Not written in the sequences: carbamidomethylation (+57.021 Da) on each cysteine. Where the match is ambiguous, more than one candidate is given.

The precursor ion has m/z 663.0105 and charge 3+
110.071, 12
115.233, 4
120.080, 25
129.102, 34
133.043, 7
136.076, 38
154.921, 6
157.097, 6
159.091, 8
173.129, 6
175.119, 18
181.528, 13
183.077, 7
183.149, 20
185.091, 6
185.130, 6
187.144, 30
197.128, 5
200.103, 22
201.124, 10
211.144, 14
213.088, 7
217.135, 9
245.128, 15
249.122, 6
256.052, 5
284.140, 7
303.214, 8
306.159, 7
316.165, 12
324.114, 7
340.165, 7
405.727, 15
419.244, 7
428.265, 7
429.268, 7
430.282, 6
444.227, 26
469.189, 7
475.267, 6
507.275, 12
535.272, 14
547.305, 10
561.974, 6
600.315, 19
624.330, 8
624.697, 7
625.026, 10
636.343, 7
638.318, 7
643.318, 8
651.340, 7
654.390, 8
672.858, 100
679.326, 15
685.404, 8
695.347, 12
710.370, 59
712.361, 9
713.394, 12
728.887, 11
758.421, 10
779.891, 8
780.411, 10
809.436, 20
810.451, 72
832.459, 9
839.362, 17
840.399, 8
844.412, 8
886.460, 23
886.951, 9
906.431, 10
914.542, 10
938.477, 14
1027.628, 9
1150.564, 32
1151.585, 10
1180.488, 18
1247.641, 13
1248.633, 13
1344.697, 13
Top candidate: AQPFAQPPGPWPLSSPGPR (0.90)
Modified residues: none
Theoretical neutral mass: 1986.0112 Da
Error: -0.8 ppm
Share of listed intensity explained: 33%
Backbone bonds with an ion: 8 of 18
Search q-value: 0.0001
From protein: MAPK regulated corepressor interacting protein 2 (MCRIP2, Q9BUT9)
Order not shown by the fragments: A1-Q2, P3-F4, A5-Q6, P8-W11, S14-P18
Matched peaks: immonium F 120.08 | immonium W 159.09 | y(1) 175.12 | b(2)-NH3 183.08 | b(2) 200.10 | int(PFA) 316.17 | y(8)^2 405.73 | b(4) 444.23 | y(6) 600.32 | y(12)^2 624.33 | b(6) 643.32 | y(13)^2 672.86 | y(7) 713.39 | y(8) 810.45 | y(12) 1247.64 | y(13) 1344.70

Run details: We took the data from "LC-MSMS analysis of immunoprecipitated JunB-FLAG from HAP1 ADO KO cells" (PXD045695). Sampled organism(s): Homo sapiens. Experimental condition: strain: HAP1; material: cells; genotype: ADO knockout, transfected with JUNB-FLAG plasmid; health: chronic myelogenous leukemia derived cell line; treatment: non-targeting control siRNA; dose: 25 nM siRNA; medium: IMDM; extract: JUNB-FLAG immunoprecipitation (Flag-Trap), Arg-C digest. Fragment spectra were generated by HCD and measured on Orbitrap Eclipse.